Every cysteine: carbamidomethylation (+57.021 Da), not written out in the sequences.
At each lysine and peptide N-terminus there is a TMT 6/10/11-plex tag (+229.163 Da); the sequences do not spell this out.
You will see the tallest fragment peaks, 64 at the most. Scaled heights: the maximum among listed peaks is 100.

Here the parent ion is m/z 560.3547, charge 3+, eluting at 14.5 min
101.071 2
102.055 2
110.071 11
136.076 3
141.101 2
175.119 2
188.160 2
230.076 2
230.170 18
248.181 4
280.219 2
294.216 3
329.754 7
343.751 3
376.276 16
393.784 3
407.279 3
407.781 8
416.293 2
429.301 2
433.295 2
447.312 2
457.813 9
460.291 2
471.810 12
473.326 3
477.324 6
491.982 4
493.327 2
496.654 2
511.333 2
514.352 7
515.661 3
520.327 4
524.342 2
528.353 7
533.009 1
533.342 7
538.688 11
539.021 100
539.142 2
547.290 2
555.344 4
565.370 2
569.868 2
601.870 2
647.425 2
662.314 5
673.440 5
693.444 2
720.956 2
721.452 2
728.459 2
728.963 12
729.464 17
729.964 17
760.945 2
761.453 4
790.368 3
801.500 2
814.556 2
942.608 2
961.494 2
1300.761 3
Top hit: KVQQLM(+15.99)TK - very high
Mods: oxidation on M6
Formula: C66[13C]12H138N15[15N]3O19S
Precursor error: +0.2 ppm
Backbone bonds with an ion: 7 of 7
Protein match: Eukaryotic translation initiation factor 4 gamma 3 (EIF4G3, A0A8V0ZAW7)
Taxon: Gallus gallus
Order taken from the database: none
Ions assigned: 539.021 [precursor-CH4SO+++], 230.170 [intact tag], 376.276 [y1+], 471.810 [b4++], 407.781 [b3++], 528.353 [b5++], 477.324 [y2+], 673.440 [y4-CH4SO+], 294.216 [b1++], 343.751 [b2++], 801.500 [y5-CH4SO+], 601.870 [b6++], 942.608 [b4+], 101.071 [imm(Q)], 814.556 [b3+]

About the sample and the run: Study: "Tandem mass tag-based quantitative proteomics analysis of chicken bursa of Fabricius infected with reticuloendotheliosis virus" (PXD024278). Organism: Gallus gallus. Conditions of this sample: strain: specific-pathogen-free chicken; material: bursa of Fabricius; fraction: 5. Proteins were subjected to digestion with trypsin. Run on Q Exactive Plus, fragmented with HCD.